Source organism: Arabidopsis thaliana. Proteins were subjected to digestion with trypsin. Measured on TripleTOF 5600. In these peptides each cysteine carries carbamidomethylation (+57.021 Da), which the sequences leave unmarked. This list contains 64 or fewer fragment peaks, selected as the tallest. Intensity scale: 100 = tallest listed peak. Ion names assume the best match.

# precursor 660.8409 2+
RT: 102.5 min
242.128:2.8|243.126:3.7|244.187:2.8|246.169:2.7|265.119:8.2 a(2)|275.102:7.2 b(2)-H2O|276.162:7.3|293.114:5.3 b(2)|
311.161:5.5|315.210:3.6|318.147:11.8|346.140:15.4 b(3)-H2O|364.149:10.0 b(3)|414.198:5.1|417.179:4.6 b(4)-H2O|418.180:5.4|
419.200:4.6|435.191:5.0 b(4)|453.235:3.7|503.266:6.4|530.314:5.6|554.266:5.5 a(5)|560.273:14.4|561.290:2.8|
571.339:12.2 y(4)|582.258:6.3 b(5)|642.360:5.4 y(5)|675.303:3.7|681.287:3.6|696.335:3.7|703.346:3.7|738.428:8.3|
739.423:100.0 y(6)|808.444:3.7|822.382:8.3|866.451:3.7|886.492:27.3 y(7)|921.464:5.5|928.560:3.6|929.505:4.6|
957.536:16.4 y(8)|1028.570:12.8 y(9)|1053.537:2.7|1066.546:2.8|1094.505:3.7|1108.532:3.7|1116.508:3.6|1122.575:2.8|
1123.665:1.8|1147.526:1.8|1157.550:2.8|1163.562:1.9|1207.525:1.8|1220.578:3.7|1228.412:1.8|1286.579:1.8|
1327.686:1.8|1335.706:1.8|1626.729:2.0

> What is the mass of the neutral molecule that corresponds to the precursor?
From (m/z − 1.00728) × 2 we get 1319.667 Da.

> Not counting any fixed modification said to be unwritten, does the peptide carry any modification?
Modifications to report: none.

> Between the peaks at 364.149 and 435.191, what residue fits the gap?
gap=71.042; residue=alanine (A); residue mass=71.037

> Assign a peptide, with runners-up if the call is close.
EYAAFPAPWLR
How sure: 99%

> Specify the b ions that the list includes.
b2, b3, b4 and b5.

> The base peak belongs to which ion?
For m/z 739.423, the assignment is y(6): the last 6 residues (PAPWLR), charge 1+.